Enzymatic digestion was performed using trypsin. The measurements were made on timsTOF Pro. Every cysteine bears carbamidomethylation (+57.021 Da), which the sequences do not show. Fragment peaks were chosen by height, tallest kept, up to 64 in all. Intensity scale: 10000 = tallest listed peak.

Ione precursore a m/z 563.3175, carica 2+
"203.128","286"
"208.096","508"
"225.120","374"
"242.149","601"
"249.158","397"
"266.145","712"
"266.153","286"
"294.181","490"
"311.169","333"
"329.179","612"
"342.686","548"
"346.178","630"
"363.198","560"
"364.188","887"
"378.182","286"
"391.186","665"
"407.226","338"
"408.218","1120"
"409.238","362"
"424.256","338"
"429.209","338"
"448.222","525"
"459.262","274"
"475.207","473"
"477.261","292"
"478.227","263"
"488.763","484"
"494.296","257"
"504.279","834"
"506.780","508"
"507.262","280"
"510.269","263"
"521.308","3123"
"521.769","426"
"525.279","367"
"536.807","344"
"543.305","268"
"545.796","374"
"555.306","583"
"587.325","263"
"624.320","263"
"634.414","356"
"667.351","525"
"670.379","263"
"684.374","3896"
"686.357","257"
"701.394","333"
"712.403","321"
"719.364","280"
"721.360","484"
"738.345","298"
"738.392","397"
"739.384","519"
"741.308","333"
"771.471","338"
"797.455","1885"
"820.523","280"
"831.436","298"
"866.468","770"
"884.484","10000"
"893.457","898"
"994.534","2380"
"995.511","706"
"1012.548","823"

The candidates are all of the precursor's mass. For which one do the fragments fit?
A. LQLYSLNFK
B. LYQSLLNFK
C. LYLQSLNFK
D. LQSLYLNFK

Result: D, LQSLYLNFK.

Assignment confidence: 0.99
Interpreted peaks: 294.181 = y2, 408.218 = y3, 521.308 = y4, 684.374 = y5, 342.686 = y5^2, 797.455 = y6, 884.484 = y7, 1012.548 = y8, 506.780 = y8^2, 242.149 = b2, 329.179 = b3, 504.279 = y4-NH3, 667.351 = y5-NH3, 866.468 = y7-H2O, 994.534 = y8-H2O, 995.511 = y8-NH3, 225.120 = b2-NH3, 311.169 = b3-H2O, 424.256 = b4-H2O, 587.325 = b5-H2O, 701.394 = b6-NH3, 346.178 = internal SLY-H2O, 364.188 = internal SLY